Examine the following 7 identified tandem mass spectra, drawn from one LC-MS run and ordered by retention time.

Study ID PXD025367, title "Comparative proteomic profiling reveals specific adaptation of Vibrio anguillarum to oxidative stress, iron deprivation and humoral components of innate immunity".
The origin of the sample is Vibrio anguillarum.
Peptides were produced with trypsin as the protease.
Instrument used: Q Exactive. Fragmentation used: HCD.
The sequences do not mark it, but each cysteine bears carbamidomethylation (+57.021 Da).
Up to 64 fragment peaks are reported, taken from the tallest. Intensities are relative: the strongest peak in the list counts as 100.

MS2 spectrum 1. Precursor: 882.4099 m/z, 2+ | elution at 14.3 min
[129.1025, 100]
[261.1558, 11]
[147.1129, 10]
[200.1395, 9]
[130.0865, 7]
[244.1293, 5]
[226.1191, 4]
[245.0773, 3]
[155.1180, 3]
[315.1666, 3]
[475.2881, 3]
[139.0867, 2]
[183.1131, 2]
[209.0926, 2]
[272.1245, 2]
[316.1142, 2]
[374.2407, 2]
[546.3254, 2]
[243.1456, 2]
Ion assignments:
y1	147.1129
y2	261.1558
y3	374.2407
y4	475.2881
y5	546.3254
b2	200.1395
b3	315.1666
y1-H2O	129.1025
y1-NH3	130.0865
y2-H2O	243.1456
y2-NH3	244.1293
b2-NH3	183.1131
int(DEA)	316.1142
Likeliest peptide: AKDEADEQEAMATLNK
Posterior probability: 90%
Formula: C71H118N20O30S | Matched intensity: 90% | Bonds covered: 7 of 15 | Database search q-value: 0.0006 | Protein: 30S ribosomal protein S1 (rpsA, A0A191W300) | Location: 521-536 | Precursor neutral mass: 1762.805 Da

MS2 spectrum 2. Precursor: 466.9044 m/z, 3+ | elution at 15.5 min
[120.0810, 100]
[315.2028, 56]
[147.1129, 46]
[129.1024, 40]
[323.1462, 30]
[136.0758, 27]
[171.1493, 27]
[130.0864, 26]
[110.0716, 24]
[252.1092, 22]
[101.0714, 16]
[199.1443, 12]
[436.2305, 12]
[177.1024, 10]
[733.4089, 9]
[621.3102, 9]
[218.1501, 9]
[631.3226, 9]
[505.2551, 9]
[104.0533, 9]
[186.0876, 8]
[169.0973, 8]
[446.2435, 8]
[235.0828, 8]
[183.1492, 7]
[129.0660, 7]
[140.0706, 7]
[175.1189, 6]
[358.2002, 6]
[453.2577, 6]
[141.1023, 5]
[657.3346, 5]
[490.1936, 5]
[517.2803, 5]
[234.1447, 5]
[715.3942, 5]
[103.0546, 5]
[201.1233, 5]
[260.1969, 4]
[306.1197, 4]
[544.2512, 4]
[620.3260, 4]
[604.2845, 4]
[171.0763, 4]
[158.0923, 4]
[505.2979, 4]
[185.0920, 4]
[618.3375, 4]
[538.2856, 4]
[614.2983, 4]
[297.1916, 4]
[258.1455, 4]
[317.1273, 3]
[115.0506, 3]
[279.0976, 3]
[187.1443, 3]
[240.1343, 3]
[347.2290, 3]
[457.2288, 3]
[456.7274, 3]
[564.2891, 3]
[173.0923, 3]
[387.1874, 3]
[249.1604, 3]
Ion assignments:
y1	147.1129
y2	218.1501
y3	315.2028
y4	446.2435
y5	517.2803
y6	631.3226
b2	252.1092
b3	323.1462
b4	436.2305
b5	564.2891
b6	621.3102
y1-H2O	129.1024
y1-NH3	130.0864
y2-NH3	201.1233
y3-H2O	297.1916
y6-NH3	614.2983
b2-NH3	235.0828
b3-NH3	306.1197
b6-NH3	604.2845
int(PA-CO)	141.1023
int(QG-CO)	158.0923
int(PA)	169.0973
int(QG)	186.0876
int(NAM)	317.1273
Imm-Q	101.0714
Imm-M	104.0533
Imm-H	110.0716
Imm-F	120.0810
Likeliest peptide: NHALQGFNAMPAK
Posterior probability: 99%
Formula: C61H95N19O17S | Matched intensity: 68% | Bonds covered: 11 of 12 | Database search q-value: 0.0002 | Precursor neutral mass: 1397.691 Da

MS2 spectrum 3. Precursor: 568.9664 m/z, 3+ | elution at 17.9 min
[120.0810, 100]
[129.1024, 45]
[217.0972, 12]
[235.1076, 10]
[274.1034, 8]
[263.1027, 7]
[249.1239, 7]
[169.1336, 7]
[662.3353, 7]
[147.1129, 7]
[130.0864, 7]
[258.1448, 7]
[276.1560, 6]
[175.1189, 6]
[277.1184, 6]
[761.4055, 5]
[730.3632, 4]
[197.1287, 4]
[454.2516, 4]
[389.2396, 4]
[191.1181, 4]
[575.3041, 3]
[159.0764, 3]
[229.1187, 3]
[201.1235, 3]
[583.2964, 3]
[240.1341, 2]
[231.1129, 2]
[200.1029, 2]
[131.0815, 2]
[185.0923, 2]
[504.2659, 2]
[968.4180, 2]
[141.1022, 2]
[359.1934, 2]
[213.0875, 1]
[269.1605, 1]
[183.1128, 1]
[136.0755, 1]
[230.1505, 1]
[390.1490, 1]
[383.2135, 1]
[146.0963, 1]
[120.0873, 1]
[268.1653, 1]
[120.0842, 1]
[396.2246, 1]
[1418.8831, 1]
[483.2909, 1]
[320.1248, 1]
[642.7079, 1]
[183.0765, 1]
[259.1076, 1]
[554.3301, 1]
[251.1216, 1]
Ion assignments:
y1	147.1129
y2	276.1560
y3	389.2396
y4	504.2659
y5	575.3041
y6	662.3353
y7	761.4055
b2	263.1027
b3	320.1248
y1-H2O	129.1024
y1-NH3	130.0864
y2-H2O	258.1448
a2	235.1076
int(GT-CO)	131.0815
int(GT)	159.0764
int(PV-CO)	169.1336
int(PV)	197.1287
int(AQ)	200.1029
int(DI-CO)	201.1235
int(DI)	229.1187
int(TK)	230.1505
int(PVA)	268.1653
int(DGT)	274.1034
int(PVAQ)	396.2246
Imm-F	120.0810
Likeliest peptide: FDGTKPVAQVSADIEK
Posterior probability: 99%
Formula: C75H121N19O26 | Matched intensity: 77% | Bonds covered: 9 of 15 | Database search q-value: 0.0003 | Protein: Adenylate kinase (adk, A0A191W2K8) | Location: 196-211 | Precursor neutral mass: 1703.877 Da
Apparently also in the isolation window: EFMFEAAHR/2 at m/z 569.26, with y1 175.1189, b2 277.1184, y3 383.2135, y4 454.2516, y5 583.2964, y6 730.3632

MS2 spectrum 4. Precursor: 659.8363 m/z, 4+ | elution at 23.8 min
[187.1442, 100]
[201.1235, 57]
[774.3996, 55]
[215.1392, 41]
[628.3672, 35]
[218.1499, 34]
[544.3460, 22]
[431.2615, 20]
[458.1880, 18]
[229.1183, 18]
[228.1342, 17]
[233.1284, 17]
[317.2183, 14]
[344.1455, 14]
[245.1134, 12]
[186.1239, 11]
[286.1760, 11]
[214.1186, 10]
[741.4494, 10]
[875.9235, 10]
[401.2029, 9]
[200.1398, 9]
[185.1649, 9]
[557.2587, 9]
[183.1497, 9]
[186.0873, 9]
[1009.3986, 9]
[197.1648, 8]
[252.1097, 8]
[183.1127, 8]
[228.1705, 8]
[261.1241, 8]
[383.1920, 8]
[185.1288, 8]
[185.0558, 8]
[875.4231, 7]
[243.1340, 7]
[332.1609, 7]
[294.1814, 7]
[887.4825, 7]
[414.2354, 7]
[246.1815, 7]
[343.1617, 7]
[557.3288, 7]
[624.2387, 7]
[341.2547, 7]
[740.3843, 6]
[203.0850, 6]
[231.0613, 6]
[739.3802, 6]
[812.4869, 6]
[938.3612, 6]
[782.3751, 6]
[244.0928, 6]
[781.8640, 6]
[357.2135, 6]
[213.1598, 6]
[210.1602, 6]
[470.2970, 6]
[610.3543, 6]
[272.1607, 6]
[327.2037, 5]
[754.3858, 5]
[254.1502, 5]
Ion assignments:
y2	218.1499
y3	317.2183
y4	431.2615
y5	544.3460
y7	774.3996
y8	887.4825
b2	228.1705
b3	341.2547
b4	470.2970
b5	557.3288
b6	628.3672
b7	741.4494
b8	812.4869
b17²⁺	875.4231
y2-H2O	200.1398
y2-NH3	201.1235
y4-NH3	414.2354
b2-H2O	210.1602
b6-H2O	610.3543
int(GAD)	244.0928
int(SAI-H2O)	254.1502
int(SAI)	272.1607
int(LNV)	327.2037
int(DLN)	343.1617
int(DID)	344.1455
int(LESA)	401.2029
int(DDLN)	458.1880
b17²⁺+i	875.9235
Likeliest peptide: KVLESAIANAEHNEGADIDDLNVAK
Posterior probability: 99%
Formula: C111H182N32O42 | Matched intensity: 48% | Bonds covered: 13 of 24 | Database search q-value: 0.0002 | Protein: Large ribosomal subunit protein uL22 (rplV, A0A191W6J7) | Location: 49-73 | Precursor neutral mass: 2635.316 Da

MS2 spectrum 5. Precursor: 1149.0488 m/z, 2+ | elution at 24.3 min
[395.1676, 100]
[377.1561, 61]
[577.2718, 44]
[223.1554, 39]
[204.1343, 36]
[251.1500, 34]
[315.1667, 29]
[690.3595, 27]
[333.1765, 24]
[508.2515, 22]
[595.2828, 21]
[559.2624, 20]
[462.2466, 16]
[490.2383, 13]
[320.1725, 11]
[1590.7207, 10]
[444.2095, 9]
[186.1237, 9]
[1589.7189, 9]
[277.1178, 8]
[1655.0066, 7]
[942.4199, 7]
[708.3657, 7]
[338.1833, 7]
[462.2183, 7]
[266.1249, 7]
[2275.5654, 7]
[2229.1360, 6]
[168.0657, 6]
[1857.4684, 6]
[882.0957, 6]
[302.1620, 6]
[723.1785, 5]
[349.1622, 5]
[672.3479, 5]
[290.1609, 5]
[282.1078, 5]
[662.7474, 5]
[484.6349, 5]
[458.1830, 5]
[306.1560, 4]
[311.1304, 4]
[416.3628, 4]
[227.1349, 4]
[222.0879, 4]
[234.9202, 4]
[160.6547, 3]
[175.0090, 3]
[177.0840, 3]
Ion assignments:
y2	204.1343
y3	333.1765
y4	462.2183
y8	942.4199
y14	1589.7189
b3	395.1676
b4	508.2515
b5	595.2828
b6	708.3657
y2-H2O	186.1237
y3-H2O	315.1667
y4-H2O	444.2095
b3-H2O	377.1561
b4-H2O	490.2383
b5-H2O	577.2718
b6-H2O	690.3595
int(HI-CO)	223.1554
int(HI)	251.1500
int(QH)	266.1249
int(FE)	277.1178
int(PAH)	306.1560
int(HIS-H2O)	320.1725
int(HIS)	338.1833
y14+i	1590.7207
Likeliest peptide: EQHISIPAHQVDADFFEEGK
Posterior probability: 90%
Formula: C102H149N27O34 | Matched intensity: 78% | Bonds covered: 8 of 19 | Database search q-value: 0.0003 | Precursor neutral mass: 2296.083 Da

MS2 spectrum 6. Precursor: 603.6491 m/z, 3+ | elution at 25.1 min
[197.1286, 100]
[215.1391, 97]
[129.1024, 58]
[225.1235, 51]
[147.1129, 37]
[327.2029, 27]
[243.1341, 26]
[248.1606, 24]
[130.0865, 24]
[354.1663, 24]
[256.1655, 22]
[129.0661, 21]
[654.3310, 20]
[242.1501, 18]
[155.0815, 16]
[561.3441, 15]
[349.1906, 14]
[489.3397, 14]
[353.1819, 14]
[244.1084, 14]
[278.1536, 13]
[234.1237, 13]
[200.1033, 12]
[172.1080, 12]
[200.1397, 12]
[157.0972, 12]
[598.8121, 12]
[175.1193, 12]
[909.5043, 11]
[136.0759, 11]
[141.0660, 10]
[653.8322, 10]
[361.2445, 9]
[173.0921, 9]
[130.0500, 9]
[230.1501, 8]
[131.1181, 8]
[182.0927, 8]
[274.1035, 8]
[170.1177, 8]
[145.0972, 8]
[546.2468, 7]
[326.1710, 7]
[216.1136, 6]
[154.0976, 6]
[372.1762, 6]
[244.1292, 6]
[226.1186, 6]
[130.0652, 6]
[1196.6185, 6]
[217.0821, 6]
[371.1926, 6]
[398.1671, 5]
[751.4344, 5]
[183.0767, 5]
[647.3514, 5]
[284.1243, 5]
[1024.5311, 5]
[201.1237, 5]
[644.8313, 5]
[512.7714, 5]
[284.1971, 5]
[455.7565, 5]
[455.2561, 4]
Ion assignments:
y1	147.1129
y2	248.1606
y3	361.2445
y4	489.3397
y6	751.4344
y8	909.5043
y8²⁺	455.2561
y9	1024.5311
y9²⁺	512.7714
y11	1196.6185
y11²⁺	598.8121
b2	243.1341
b3	372.1762
y1-H2O	129.1024
y1-NH3	130.0865
y2-H2O	230.1501
y12-H2O²⁺	653.8322
y12-NH3²⁺	654.3310
b2-H2O	225.1235
b3-H2O	354.1663
a2	215.1391
int(AT-CO)	145.0972
int(AT-H2O)	155.0815
int(QA-CO)	172.1080
int(AT)	173.0921
int(QA)	200.1033
int(TD)	217.0821
int(IQ)	242.1501
int(DK)	244.1292
int(TDG)	274.1035
int(EIQ-H2O)	353.1819
int(EIQ)	371.1926
y8²⁺+i	455.7565
Likeliest peptide: ELEIQATDGTFDKLTK
Posterior probability: 99%
Formula: C79H129N19O29 | Matched intensity: 59% | Bonds covered: 10 of 15 | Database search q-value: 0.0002 | Protein: Small ribosomal subunit protein uS2 (rpsB, A0A289GDV8) | Location: 116-131 | Precursor neutral mass: 1807.925 Da

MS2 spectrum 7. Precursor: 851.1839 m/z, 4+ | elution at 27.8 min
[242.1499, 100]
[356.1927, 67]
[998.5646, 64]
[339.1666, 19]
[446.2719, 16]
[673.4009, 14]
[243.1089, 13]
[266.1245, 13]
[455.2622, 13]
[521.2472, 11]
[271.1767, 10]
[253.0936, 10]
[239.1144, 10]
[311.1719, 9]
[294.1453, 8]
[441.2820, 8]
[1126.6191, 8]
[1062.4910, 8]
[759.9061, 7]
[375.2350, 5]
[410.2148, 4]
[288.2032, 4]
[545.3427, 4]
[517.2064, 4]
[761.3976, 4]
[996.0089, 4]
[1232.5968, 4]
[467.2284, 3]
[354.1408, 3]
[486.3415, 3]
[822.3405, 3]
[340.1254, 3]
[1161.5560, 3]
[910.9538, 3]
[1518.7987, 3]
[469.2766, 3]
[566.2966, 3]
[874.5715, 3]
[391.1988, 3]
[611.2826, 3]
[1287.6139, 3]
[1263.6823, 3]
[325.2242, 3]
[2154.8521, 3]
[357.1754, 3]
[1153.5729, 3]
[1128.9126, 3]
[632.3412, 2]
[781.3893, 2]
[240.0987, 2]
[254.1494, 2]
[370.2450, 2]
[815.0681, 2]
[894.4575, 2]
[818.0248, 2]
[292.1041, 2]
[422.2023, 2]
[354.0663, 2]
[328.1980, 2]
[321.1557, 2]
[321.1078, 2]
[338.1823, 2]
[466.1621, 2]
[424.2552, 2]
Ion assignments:
y2	288.2032
y3	375.2350
y4	446.2719
y5	545.3427
y6	673.4009
y9	998.5646
y10	1126.6191
y11	1263.6823
y11²⁺	632.3412
y14	1518.7987
y14²⁺	759.9061
b2	242.1499
b3	356.1927
b4	469.2766
y2-NH3	271.1767
b3-H2O	338.1823
b3-NH3	339.1666
a3	328.1980
a4	441.2820
int(TH)	239.1144
int(QN)	243.1089
int(HD)	253.0936
int(HQ)	266.1245
int(HDS)	340.1254
int(THD)	354.1408
int(VEQ)	357.1754
int(QVY)	391.1988
int(NIQV)	455.2622
int(YTHD)	517.2064
Likeliest peptide: IQNIQVYTHDSIGLGEDGPTHQPVEQVASLR
Posterior probability: 90%
Formula: C147H233N43O50 | Matched intensity: 77% | Bonds covered: 12 of 30 | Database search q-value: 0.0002 | Precursor neutral mass: 3400.706 Da